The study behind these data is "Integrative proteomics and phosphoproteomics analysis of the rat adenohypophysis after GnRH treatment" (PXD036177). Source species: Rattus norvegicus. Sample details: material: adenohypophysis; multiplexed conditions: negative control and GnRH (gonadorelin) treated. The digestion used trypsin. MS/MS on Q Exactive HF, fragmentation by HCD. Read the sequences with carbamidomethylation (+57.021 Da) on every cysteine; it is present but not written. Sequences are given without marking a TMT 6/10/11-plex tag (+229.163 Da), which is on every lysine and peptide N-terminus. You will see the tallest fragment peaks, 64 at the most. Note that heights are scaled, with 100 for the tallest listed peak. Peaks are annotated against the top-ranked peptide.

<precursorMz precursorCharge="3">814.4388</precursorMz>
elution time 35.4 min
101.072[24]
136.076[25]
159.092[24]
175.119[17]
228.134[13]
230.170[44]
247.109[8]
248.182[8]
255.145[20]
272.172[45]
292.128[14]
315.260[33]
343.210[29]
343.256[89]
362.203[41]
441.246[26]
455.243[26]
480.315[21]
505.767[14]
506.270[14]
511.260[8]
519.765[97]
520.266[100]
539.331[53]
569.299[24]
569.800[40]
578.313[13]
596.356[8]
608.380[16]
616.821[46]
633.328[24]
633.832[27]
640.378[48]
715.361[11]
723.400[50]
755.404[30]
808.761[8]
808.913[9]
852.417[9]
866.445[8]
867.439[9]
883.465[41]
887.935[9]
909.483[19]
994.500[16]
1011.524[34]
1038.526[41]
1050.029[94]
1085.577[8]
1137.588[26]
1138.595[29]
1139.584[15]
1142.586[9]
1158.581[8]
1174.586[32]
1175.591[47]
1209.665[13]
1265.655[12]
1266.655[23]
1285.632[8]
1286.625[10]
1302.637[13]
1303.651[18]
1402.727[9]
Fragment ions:
* 175.119 = y1
* 230.170 = cleaved tag
* 255.145 = y2-NH3
* 272.172 = y2
* 315.260 = a1
* 343.210 = y3
* 343.256 = b1
* 616.821 = y12++
* 808.761 = prec-NH3+++
* 808.913 = y16++
* 852.417 = y17++
* 887.935 = y18++
* 1085.577 = b20++
* 1158.581 = y11-NH3
* 1175.591 = y11
* 1209.665 = b10
Call: LPNLASPSAEGPPRPCPGAAPR (probable)
Modifications: only the fixed ones
Molecular formula: C103[13C]4H174N31[15N]O31S
Cleavages seen: 9 of 21
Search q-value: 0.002
Source protein: Target of myb1 homolog (Chicken) (Tom1, Q5XI21)
Position in protein: 457-478